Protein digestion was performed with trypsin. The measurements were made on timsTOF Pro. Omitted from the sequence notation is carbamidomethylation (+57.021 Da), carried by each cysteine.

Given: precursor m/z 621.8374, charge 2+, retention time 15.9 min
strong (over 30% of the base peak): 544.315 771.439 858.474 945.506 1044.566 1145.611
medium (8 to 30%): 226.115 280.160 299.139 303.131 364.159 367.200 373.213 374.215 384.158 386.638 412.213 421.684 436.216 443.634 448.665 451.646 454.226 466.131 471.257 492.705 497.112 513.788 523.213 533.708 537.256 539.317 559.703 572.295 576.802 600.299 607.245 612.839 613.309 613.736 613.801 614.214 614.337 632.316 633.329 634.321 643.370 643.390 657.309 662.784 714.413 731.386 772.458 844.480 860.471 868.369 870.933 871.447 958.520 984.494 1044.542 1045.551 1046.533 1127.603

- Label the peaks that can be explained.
  280.160	b3-H2O
367.200	b4-H2O
374.215	y3
454.226	b5-H2O
513.788	y11-H2O²⁺
544.315	y5
600.299	b7
612.839	p-H2O²⁺
643.390	y6
714.413	y7
771.439	y8
858.474	y9
945.506	y10
1044.566	y11
1127.603	y12-H2O
1145.611	y12

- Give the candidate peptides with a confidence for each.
  PTVSSGAVGLAQR (confidence 99%)